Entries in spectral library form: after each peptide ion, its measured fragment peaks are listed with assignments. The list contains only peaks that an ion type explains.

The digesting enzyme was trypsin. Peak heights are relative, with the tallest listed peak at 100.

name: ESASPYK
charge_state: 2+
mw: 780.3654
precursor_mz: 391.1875
mz: [102.055, 130.084, 147.112, 189.091, 199.068, 270.109, 292.165, 310.175, 317.659, 348.153, 357.138, 382.677, 389.219, 407.226, 476.245, 494.261, 547.292, 565.297, 652.326, 781.370]
relInt: [2, 5, 21, 2, 5, 7, 2, 13, 2, 2, 22, 1, 3, 100, 5, 29, 2, 21, 6, 11]
label: ["a1", "y1-NH3", "y1", "a2", "b2-H2O", "b3-H2O", "y2-H2O", "y2", "y6-H2O++", "internal SPY", "b4-H2O", "prec-NH3++", "y3-H2O", "y3", "y4-H2O", "y4", "y5-H2O", "y5", "y6", "prec"]
Confidence: secure, 99%

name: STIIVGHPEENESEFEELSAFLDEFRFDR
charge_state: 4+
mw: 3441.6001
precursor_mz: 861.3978
mz: [120.081, 161.093, 167.093, 171.073, 175.118, 189.087, 195.088, 215.138, 217.081, 227.100, 244.090, 259.089, 284.161, 302.168, 415.250, 437.215, 622.793, 701.831, 708.408, 740.377, 822.896, 852.381, 869.416, 878.418, 887.440, 967.442, 1010.113, 1063.526, 1080.519, 1227.558, 1246.555, 1298.610, 1315.627, 1359.085, 1359.606, 1376.622, 1385.661, 1402.694, 1515.758, 1920.895, 2031.943, 2137.008, 2735.233, 2929.281]
relInt: [22, 13, 11, 12, 39, 30, 25, 15, 11, 11, 14, 22, 100, 23, 13, 15, 15, 43, 12, 21, 40, 16, 29, 20, 31, 14, 13, 13, 17, 39, 11, 12, 22, 16, 19, 17, 27, 68, 62, 91, 18, 32, 84, 17]
label: ["F immonium", "a2", "internal GH-CO", "b2-H2O", "y1", "b2", "internal GH", "internal TI", "internal ES", "internal PE", "internal EN", "internal EE", "b3-H2O", "b3", "b4", "y3", "y9++", "y11++", "b7", "y5", "y13++", "y6-NH3", "y6", "y14-H2O++", "y14++", "y7-NH3", "y25+++", "b10", "y8-NH3", "y9-NH3", "y20-NH3++", "y10-NH3", "y10", "y22-H2O++", "y22-NH3++", "b13-NH3", "y11-NH3", "y11", "y12", "y15", "y16-H2O", "y17", "y22", "y24"]
Confidence: secure, 99%

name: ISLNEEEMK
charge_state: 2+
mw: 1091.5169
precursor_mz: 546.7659
mz: [84.081, 86.096, 87.055, 104.053, 129.102, 130.087, 147.113, 173.128, 183.113, 201.124, 228.135, 244.094, 259.092, 278.153, 389.185, 407.195, 536.236, 665.279, 762.293, 779.325, 892.407, 979.439]
relInt: [6, 100, 1, 2, 5, 1, 4, 17, 3, 8, 1, 2, 1, 4, 3, 1, 1, 3, 1, 7, 5, 8]
label: ["K-NH3 immonium", "L/I immonium", "N immonium", "M immonium", "y1-H2O", "y1-NH3", "y1", "a2", "b2-H2O", "b2", "internal LN", "internal NE", "internal EE", "y2", "y3-H2O", "y3", "y4", "y5", "y6-NH3", "y6", "y7", "y8"]
Confidence: secure, 99%

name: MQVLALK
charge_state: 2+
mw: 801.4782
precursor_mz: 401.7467
mz: [72.081, 84.044, 84.081, 86.096, 101.071, 104.053, 129.102, 130.086, 147.113, 185.128, 185.164, 200.140, 213.160, 228.134, 243.080, 260.106, 260.197, 284.197, 331.235, 341.216, 412.255, 444.315, 543.387, 654.421, 671.445]
relInt: [18, 10, 21, 58, 3, 100, 22, 12, 22, 5, 9, 2, 9, 3, 8, 19, 12, 16, 12, 2, 2, 10, 21, 7, 6]
label: ["V immonium", "Q-NH3 immonium", "K-NH3 immonium", "L/I immonium", "Q immonium", "M immonium", "y1-H2O", "y1-NH3", "y1", "internal LA", "internal VL-CO", "internal QV-CO", "internal VL", "internal QV", "b2-NH3", "b2", "y2", "internal VLA", "y3", "internal QVL", "internal QVLA", "y4", "y5", "y6-NH3", "y6"]
Confidence: secure, 99%

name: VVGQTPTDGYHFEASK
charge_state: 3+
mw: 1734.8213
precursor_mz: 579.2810
mz: [120.081, 129.102, 130.086, 136.075, 141.066, 147.113, 157.097, 158.092, 159.076, 171.113, 171.149, 181.097, 186.087, 199.108, 199.144, 212.103, 216.134, 230.113, 234.144, 256.166, 269.125, 285.156, 287.134, 296.123, 305.181, 314.134, 415.181, 434.223, 581.292, 626.283, 718.352, 881.418, 938.437, 1053.469, 1154.507, 1233.546, 1251.563, 1352.623]
relInt: [6, 11, 7, 5, 4, 10, 3, 3, 1, 9, 100, 3, 42, 7, 30, 4, 2, 4, 9, 4, 4, 10, 12, 1, 10, 6, 2, 7, 12, 4, 12, 4, 14, 11, 13, 5, 33, 6]
label: ["F immonium", "y1-H2O", "y1-NH3", "Y immonium", "internal AS-H2O", "y1", "internal VG", "internal GQ-CO", "internal AS", "internal TP-CO", "a2", "internal TP-H2O", "internal GQ", "internal TP", "b2", "internal QT-H2O", "y2-H2O", "internal QT", "y2", "b3", "internal GQT-H2O", "internal VGQ", "internal GQT", "internal PTD-H2O", "y3", "internal PTD", "internal TPTD", "y4", "y5", "y11++", "y6", "y7", "y8", "y9", "y10", "y11-H2O", "y11", "y12"]
Confidence: secure, 99%

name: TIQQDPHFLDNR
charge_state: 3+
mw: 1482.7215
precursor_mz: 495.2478
mz: [110.071, 112.087, 120.081, 175.119, 187.144, 207.124, 215.139, 235.119, 242.149, 244.092, 257.124, 272.135, 285.133, 289.161, 372.151, 382.186, 404.188, 449.728, 513.245, 517.273, 610.296, 664.340, 801.395, 898.454, 1013.471]
relInt: [10, 1, 2, 5, 100, 6, 8, 20, 1, 1, 1, 5, 1, 40, 3, 1, 4, 5, 3, 9, 4, 22, 3, 16, 3]
label: ["H immonium", "R-NH3 immonium", "F immonium", "y1", "a2", "internal PH-CO", "b2", "internal PH", "internal IQ", "internal QD", "internal QQ", "y2-NH3", "internal HF", "y2", "internal QQD", "internal PHF", "y3", "y7++", "internal HFLD", "y4", "internal PHFLD", "y5", "y6", "y7", "y8"]
Confidence: secure, 99%